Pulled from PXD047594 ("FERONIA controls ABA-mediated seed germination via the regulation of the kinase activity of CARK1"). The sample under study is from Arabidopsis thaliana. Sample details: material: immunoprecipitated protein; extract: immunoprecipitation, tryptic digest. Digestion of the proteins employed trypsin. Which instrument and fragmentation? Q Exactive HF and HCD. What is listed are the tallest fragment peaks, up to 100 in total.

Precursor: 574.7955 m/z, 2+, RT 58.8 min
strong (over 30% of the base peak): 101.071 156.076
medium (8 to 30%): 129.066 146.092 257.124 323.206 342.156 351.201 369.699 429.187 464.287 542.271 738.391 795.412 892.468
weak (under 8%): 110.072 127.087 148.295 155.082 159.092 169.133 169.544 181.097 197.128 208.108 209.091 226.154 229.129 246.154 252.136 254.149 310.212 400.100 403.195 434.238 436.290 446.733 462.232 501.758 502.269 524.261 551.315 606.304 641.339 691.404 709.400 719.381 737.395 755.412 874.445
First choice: GAQPGPVLSWH, almost certain, 99%
PTMs: none; Molecular formula: C53H77N15O14; Precursor error: -0.9 ppm; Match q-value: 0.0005; From protein: Receptor-like cytoplasmic kinase 1 (CARK1, Q9LUT0); Precursor neutral mass: 1147.576 Da; Residues the ladder does not order: G1-A2
Peak identities: y1 at 156.076, y2 at 342.156, y3 at 429.187, y4 at 542.271, y5 at 641.339, y6 at 738.391, y6²⁺ at 369.699, y7 at 795.412, y8 at 892.468, y8²⁺ at 446.733, b2 at 129.066, b3 at 257.124, y4-H2O at 524.261, y9-H2O²⁺ at 501.758, a2 at 101.071, a3 at 229.129, internal PG-CO at 127.087, internal PG at 155.082, internal PV-CO at 169.133, internal PV at 197.128, internal PGP at 252.136, internal GPV at 254.149, internal PVL at 310.212, internal PGPV at 351.201, internal PGPVL at 464.287, internal PGPVLS at 551.315, imm H at 110.072, imm W at 159.092